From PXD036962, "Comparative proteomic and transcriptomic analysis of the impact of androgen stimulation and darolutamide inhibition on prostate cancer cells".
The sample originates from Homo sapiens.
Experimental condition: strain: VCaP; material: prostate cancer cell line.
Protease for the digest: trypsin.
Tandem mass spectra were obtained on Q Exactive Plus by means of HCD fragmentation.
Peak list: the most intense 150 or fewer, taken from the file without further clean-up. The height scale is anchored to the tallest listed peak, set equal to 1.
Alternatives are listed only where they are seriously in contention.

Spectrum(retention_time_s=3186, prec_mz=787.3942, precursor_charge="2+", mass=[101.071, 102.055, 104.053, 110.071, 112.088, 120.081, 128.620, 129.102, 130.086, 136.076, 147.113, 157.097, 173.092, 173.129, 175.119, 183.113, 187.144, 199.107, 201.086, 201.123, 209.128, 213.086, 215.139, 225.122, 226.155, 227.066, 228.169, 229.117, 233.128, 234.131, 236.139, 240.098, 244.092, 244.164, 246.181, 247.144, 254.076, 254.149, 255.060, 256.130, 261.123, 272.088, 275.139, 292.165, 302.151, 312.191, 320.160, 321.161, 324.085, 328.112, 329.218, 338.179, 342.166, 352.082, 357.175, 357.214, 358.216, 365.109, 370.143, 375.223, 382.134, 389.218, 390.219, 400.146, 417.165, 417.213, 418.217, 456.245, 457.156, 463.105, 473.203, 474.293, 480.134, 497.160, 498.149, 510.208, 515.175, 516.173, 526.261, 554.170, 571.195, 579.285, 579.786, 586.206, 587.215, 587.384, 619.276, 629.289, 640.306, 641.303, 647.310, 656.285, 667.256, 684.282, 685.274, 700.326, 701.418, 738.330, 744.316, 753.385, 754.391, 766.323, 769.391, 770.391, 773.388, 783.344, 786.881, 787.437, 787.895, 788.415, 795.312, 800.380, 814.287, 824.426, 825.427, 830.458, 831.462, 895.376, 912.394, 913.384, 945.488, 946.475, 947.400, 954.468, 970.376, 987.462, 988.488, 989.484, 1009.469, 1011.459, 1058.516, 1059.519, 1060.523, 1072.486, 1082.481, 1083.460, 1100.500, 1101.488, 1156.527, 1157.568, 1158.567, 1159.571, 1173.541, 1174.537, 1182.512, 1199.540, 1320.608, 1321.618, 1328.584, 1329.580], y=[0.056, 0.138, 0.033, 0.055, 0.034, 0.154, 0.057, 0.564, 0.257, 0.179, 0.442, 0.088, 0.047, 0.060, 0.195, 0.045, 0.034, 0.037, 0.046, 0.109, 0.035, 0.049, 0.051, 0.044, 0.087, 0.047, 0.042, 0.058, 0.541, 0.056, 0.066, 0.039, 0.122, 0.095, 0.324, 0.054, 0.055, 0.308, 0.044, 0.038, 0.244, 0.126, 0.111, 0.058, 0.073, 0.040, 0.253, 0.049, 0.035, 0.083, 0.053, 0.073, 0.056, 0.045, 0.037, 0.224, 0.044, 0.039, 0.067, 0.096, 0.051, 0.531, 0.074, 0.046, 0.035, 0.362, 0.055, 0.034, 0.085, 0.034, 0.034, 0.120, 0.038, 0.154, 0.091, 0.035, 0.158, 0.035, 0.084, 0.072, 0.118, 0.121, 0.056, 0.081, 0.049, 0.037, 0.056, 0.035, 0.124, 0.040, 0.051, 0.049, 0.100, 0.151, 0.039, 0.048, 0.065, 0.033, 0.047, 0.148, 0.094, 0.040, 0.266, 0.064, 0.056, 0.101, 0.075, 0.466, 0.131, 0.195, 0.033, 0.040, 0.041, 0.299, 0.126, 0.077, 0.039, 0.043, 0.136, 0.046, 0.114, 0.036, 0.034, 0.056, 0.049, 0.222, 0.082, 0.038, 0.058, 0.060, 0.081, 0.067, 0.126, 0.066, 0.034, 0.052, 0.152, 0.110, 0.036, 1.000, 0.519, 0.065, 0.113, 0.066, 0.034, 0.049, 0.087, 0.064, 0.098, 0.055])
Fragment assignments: [(147.113, "y1 +K"), (246.181, "y2 +V"), (375.223, "y3 +E"), (474.293, "y4 +V"), (587.384, "y5 +L"), (701.418, "y6 +N"), (830.458, "y7 +E"), (945.488, "y8 +D"), (1060.523, "y9 +D"), (1157.568, "y10 +P"), (579.285, "y10(2+)"), (157.097, "b1 +(+27.99)-K"), (254.149, "b2 +P"), (417.213, "b3 +Y"), (629.289, "b5 +PD"), (744.316, "b6 +D"), (1100.500, "b9 +ENL"), (1199.540, "b10 +V"), (1328.584, "b11 +E"), (130.086, "y1-17"), (228.169, "y2-18"), (357.214, "y3-18"), (236.139, "b2-18"), (970.376, "b8-17"), (1082.481, "b9-18"), (1083.460, "b9-17"), (656.285, "b11-17(2+)"), (129.102, "a1"), (226.155, "a2"), (389.218, "a3"), (1072.486, "a9"), (201.123, "internal VE-28"), (213.086, "internal PD"), (229.117, "internal VE"), (233.128, "internal PY-28"), (244.092, "internal EN"), (261.123, "internal PY"), (328.112, "internal PDD"), (357.175, "internal ENL"), (456.245, "internal ENLV"), (457.156, "internal PDDE"), (473.203, "internal PYPD"), (571.195, "internal PDDEN"), (684.282, "internal PDDENL"), (102.055, "imm E"), (136.076, "imm Y"), (234.131, "internal PY-28 iso1"), (358.216, "y3-18 iso1"), (390.219, "a3 iso1"), (418.217, "b3 iso1"), (579.786, "y10(2+) iso1"), (831.462, "y7 iso1"), (1158.567, "y10 iso1"), (1159.571, "y10 iso2"), (1329.580, "b11 iso1")]
Putative IDs:
1) (+27.99)-KPYPDDENLVEVK | 0.75
2) K(+27.99)PYPDDENLVEVK | 0.05
Too few site-determining ions to place the modification firmly.